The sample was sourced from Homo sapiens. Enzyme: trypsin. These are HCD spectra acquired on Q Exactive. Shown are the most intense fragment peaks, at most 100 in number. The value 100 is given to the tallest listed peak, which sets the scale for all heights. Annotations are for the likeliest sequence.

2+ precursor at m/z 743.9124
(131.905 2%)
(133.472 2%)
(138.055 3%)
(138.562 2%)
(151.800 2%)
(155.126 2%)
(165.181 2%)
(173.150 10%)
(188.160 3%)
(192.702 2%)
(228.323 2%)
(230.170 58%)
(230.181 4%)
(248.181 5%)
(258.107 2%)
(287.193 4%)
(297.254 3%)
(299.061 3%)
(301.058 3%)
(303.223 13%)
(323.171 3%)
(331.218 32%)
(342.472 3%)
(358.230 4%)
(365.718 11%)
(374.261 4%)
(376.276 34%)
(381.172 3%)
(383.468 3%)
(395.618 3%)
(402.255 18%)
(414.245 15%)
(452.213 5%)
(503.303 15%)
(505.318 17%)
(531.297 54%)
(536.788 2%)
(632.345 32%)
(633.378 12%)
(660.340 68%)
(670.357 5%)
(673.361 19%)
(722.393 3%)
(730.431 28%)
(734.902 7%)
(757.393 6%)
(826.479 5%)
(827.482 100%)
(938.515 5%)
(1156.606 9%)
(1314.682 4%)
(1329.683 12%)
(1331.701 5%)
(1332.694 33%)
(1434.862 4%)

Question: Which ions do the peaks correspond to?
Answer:
376.276 y1
505.318 y2
633.378 y3
730.431 y4
365.718 y4^2
827.482 y5
414.245 y5^2
1156.606 y8
331.218 b1
402.255 b2
531.297 b3
660.340 b4
757.393 b5
938.515 y6-18
303.223 a1
374.261 a2
503.303 a3
632.345 a4
734.902 precursor-18^2
258.107 internal QE
323.171 internal PPQ
452.213 internal EPPQ
230.170 whole tag

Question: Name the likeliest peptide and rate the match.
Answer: [TMT6plex]-TAEEPPQEK[TMT6plex]
Conf.: high, 99%

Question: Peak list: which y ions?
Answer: y1, y2, y3, y4, y5 and y8.

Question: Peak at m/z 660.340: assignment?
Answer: m/z 660.340 is due to b4, that is, the first 4 residues (TAEE), charge 1+.

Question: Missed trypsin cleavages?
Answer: No site was missed.